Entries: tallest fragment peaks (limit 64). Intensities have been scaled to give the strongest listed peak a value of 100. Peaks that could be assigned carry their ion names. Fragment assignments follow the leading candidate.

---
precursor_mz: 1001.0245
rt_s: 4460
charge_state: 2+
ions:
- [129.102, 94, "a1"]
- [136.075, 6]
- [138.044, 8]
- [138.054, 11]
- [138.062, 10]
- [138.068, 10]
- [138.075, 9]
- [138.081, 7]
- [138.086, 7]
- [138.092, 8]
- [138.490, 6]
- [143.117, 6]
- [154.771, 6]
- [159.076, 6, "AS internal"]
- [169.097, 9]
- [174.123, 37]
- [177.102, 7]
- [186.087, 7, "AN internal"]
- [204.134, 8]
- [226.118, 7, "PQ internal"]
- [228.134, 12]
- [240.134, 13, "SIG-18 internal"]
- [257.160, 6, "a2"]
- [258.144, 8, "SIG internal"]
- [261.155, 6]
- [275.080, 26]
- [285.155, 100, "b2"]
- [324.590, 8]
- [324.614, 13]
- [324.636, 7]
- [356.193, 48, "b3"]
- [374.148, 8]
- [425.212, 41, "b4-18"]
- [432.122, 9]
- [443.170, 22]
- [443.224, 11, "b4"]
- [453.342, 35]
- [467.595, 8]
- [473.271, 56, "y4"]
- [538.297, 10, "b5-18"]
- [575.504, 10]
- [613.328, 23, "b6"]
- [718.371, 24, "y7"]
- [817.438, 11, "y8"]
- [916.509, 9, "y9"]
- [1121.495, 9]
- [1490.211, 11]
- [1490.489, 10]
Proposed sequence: [+57.0215]-VQASIGANTWVVSGTPQTK, tentative
Measured neutral mass: 2000.034 Da

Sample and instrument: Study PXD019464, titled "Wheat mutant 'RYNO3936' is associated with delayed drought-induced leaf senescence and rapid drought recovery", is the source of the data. Sample species: Triticum aestivum. Sample conditions: material: leaf. The proteins were cleaved with trypsin. Recorded on Orbitrap Fusion.